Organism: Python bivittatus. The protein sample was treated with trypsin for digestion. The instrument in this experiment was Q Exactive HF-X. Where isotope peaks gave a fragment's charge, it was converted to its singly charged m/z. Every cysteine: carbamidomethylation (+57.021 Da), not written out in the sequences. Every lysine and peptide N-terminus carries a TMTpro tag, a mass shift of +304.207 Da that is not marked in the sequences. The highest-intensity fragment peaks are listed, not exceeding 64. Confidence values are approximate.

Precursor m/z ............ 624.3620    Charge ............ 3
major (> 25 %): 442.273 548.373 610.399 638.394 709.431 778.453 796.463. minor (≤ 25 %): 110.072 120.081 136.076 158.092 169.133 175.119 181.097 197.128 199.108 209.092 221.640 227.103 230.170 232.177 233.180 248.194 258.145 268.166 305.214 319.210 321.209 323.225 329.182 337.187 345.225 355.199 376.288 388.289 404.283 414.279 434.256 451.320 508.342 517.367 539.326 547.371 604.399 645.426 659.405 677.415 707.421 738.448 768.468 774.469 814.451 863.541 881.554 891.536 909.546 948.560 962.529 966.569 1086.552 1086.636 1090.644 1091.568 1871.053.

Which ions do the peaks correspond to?
y1 451.320, y2 548.373, y3 677.415, y4 774.469, y6 962.529, b1 442.273, b1^2 221.640, b2 539.326, b3 638.394, b4 709.431, b5 796.463, b6 909.546, b7 966.569, y3-18 659.405, b5-18 778.453, b6-18 891.536, b7-18 948.560, a1 414.279, a3 610.399, a5 768.468, a6 881.554, internal PV-28 169.133, internal PV 197.128, internal PE-28 199.108, internal PE-18 209.092, internal PE 227.103, internal VAS 258.145, internal PVA 268.166, internal ASIG 329.182, internal PVAS 355.199, imm(H) 110.072, whole tag 305.214

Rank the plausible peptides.
HPVASIGMPEPK 99%

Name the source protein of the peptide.
Neuroblast differentiation-associated protein AHNAK-like (LOC103049786, A0A9F3QUL8), residues 380 to 391.

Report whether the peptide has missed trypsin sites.
No.

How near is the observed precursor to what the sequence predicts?
The theoretical value, m/z 624.3617, yields a relative error of +0.5 ppm.

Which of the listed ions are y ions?
y1, y2, y3, y4 and y6.